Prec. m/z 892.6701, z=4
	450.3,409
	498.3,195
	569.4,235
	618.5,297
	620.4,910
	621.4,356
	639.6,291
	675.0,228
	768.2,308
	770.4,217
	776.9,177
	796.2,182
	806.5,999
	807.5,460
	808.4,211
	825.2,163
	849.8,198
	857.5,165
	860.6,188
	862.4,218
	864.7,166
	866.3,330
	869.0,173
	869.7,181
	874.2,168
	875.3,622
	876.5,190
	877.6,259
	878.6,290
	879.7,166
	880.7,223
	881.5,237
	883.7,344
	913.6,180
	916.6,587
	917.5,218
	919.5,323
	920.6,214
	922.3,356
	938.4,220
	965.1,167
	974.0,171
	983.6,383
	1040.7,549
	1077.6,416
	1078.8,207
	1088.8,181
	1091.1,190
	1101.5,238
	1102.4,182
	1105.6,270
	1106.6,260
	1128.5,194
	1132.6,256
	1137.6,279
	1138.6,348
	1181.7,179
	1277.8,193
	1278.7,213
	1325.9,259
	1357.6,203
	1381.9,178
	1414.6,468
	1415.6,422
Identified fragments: 450.3 y3+; 620.4 y5+; 806.5 y6+; 919.5 y7+; 1277.8 y10+; 639.6 y10++; 916.6 y16++; 1077.6 y19++; 881.5 b7+; 938.4 b8+; 1101.5 b9+; 1357.6 b11+; 1414.6 b12+; 869.0 b15++; 1088.8 b20++; 1381.9 b25++; 621.4 y5+ M+1; 807.5 y6+ M+1; 920.6 y7+ M+1; 1102.4 b9+ M+1; 1415.6 b12+ M+1
Best candidate: [+42.0106]-AYYGQQQGYQQGPPQGPPGMDPNFLWGIFQR (90%)
Modifications: acetylation on the N-terminus
Formula: C164H227N43O46S
Cleavages seen: 12 of 30
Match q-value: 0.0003
Neutral mass: 3566.651 Da
Residues whose order the peaks leave open: A1-Q7, P13-Q15, G16-M20, P22-F24, G27-I28, F29-R31

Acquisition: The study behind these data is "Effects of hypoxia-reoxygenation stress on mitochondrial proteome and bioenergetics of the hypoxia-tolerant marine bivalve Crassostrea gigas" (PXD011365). The sample analysed here came from Magallana gigas. Experimental condition: material: gill mitochondria; extract: phosphoprotein-enriched mitochondrial proteins. Cleavage enzyme: trypsin. Fragmentation method: CID. Fragment tolerance: 0.5 m/z.